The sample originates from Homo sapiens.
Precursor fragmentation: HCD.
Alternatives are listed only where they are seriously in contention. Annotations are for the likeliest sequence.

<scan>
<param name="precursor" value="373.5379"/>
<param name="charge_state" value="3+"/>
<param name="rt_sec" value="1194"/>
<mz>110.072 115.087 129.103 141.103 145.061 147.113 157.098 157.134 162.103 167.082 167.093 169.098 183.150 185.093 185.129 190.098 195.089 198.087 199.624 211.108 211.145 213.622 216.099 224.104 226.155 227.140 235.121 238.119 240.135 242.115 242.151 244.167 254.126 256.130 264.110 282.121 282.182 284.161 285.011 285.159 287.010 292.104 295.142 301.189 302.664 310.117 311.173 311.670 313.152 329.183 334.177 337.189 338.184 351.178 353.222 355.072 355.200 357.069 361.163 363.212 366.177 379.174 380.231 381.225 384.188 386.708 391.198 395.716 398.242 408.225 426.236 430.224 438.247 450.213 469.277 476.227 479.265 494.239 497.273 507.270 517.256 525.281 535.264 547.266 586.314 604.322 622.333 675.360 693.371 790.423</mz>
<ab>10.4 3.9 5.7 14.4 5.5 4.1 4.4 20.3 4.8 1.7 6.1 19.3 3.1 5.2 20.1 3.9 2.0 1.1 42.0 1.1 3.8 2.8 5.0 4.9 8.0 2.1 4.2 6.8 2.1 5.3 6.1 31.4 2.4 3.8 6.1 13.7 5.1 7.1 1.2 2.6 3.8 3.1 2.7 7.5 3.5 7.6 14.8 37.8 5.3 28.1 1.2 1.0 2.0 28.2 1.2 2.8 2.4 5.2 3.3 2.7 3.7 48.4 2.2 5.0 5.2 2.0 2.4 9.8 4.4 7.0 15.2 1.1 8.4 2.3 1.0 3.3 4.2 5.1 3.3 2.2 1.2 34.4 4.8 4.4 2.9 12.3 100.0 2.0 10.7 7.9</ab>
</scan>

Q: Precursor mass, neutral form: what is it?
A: With 1.00728 as the proton mass, (m/z − 1.00728) × 3 = 1117.592 Da.

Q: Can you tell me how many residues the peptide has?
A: 12 residues.

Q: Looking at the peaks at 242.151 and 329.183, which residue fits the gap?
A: Taking the difference yields 87.032, in agreement with serine (S), residue mass 87.032.

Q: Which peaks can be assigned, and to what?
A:
147.113 y1
244.167 y2
381.225 y3
438.247 y4
525.281 y5
622.333 y6
311.670 y6^2+
693.371 y7
790.423 y8
395.716 y8^2+
185.129 b2
242.151 b3
329.183 b4
426.236 b5
497.273 b6
129.103 y1-18
226.155 y2-18
227.140 y2-17
507.270 y5-18
604.322 y6-18
302.664 y6-18^2+
675.360 y7-18
338.184 y7-18^2+
386.708 y8-18^2+
430.224 y9-18^2+
311.173 b4-18
408.225 b5-18
479.265 b6-18
157.134 a2
301.189 a4
398.242 a5
469.277 a6
141.103 internal PA-28
145.061 internal GS
157.098 internal SP-28
167.082 internal SP-18
167.093 internal GH-28
169.098 internal PA
185.093 internal SP
195.089 internal GH
198.087 internal AGS-18
216.099 internal AGS
224.104 internal GSP-18
235.121 internal HP
238.119 internal SPA-18
242.115 internal GSP
256.130 internal SPA
264.110 internal SGH-18
282.121 internal SGH
313.152 internal AGSP
379.174 internal PSGH
476.227 internal PSGHP
547.266 internal PAPSGH
110.072 imm. H

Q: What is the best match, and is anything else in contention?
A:
1) LAGSPAPSGHPK - 0.99

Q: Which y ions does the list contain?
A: y1, y2, y3, y4, y5, y6, y7 and y8.

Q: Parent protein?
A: Opioid growth factor receptor (OGFR, Q9NZT2), residues 481 to 492.

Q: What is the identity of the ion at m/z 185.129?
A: The ion b2 accounts for m/z 185.129: the first 2 residues (LA), charge 1+.

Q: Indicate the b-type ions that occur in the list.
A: b2, b3, b4, b5 and b6.